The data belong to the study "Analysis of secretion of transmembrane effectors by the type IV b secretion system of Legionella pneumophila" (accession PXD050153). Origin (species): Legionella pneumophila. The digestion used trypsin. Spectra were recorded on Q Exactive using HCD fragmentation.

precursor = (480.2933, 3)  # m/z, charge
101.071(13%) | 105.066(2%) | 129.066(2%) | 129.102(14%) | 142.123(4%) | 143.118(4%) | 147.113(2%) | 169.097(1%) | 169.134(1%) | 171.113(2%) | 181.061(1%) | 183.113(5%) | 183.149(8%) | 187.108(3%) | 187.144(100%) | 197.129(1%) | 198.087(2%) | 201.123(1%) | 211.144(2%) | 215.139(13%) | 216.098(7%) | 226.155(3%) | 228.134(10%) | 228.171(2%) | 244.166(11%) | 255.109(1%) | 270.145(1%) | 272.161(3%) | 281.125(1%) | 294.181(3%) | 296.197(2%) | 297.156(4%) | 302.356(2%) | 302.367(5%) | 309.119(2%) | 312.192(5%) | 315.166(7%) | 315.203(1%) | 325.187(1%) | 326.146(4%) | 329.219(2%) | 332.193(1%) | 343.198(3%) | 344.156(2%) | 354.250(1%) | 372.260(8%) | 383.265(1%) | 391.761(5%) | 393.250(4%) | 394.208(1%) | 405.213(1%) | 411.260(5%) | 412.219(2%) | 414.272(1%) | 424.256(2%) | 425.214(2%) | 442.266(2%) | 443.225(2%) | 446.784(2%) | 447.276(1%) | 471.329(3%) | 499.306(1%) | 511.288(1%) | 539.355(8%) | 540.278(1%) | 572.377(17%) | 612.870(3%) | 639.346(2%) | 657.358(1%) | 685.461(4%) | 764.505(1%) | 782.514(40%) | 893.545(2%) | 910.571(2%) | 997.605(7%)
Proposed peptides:
#1 TIGAVSQPITVKPK (very high)
Modifications: none
Elemental formula: C65H115N17O19
Mass error: +1.8 ppm
Share of listed intensity explained: 90%
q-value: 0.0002
Protein: Membrane protein insertase YidC (yidC, Q5ZR81)
Protein positions: 293-306
Cleavage: one end was not made by the enzyme
Order taken from the database: T1-I2
Peak labels: y1 = 147.113 | y2 = 244.166 | y3 = 372.260 | y4 = 471.329 | y5 = 572.377 | y6 = 685.461 | y7 = 782.514 | y7(2+) = 391.761 | y8 = 910.571 | y9 = 997.605 | y9(2+) = 499.306 | y12(2+) = 612.870 | b2 = 215.139 | b3 = 272.161 | b4 = 343.198 | b5 = 442.266 | b7 = 657.358 | y1-H2O = 129.102 | y2-H2O = 226.155 | y3-H2O = 354.250 | y7-H2O = 764.505 | y8-NH3 = 893.545 | y8-H2O(2+) = 446.784 | y8-NH3(2+) = 447.276 | b2-H2O = 197.129 | b4-H2O = 325.187 | b5-H2O = 424.256 | b6-H2O = 511.288 | b7-H2O = 639.346 | a2 = 187.144 | a4 = 315.203 | a5 = 414.272 | GA internal = 129.066 | IG-CO internal = 143.118 | VS-H2O internal = 169.097 | IG internal = 171.113 | TV-H2O internal = 183.113 | PI-CO internal = 183.149 | VS internal = 187.108 | SQ-H2O internal = 198.087 | TV internal = 201.123 | PI internal = 211.144 | SQ internal = 216.098 | GAV internal = 228.134 | VK internal = 228.171 | PIT-H2O internal = 294.181 | VSQ-H2O internal = 297.156 | PIT internal = 312.192 | VSQ internal = 315.166 | TVK internal = 329.219 | PITV internal = 411.260 | VSQP internal = 412.219 | PITVK internal = 539.355 | imm Q = 101.071